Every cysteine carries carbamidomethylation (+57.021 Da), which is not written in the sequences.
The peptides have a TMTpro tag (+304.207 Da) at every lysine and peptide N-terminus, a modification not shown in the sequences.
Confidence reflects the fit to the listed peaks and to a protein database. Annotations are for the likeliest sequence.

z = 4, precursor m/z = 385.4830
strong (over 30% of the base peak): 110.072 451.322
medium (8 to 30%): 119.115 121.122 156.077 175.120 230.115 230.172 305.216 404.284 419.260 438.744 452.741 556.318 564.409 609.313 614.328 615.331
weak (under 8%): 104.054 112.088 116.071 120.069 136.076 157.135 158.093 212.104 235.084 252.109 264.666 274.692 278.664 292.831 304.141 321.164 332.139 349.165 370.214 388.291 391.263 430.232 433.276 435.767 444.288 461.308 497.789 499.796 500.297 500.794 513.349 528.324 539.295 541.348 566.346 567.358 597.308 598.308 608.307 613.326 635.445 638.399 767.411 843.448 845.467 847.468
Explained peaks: 110.072: H immonium, 212.104: int. PN, 252.109: int. NH, 278.664: b2++, 305.216: intact tag, 349.165: int. HPN, 391.263: a1, 419.260: b1, 451.322: y1, 452.741: b5++, 528.324: a2, 539.295: b2-NH3, 556.318: b2, 564.409: y2, 635.445: y3, 767.411: b4
Candidate sequences: {"NHPNHALK": "99%"}
Chemical formula: C56[13C]14H113N17[15N]4O17
Theoretical neutral mass: 1537.8974 Da
Precursor error: +3.5 ppm
Intensity explained: 46%
Backbone bonds with an ion: 6 of 7
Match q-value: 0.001
Protein: Gap junction beta-6 protein (Gjb6, P70689)
Residues: 230-237
Species: Mus musculus
Order not fixed by the main ion series: P3-N4

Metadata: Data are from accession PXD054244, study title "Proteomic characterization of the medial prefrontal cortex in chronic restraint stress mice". The sample was obtained from Mus musculus. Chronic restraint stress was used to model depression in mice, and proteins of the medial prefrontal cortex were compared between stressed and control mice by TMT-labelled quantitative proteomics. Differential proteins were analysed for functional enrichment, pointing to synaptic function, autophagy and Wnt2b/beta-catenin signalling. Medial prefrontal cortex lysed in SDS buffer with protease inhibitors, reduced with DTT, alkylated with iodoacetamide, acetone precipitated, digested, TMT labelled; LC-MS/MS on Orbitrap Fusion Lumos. Experimental condition: material: medial prefrontal cortex. Enzymatic digestion was performed using trypsin. What were the spectra measured on? Orbitrap Fusion Lumos.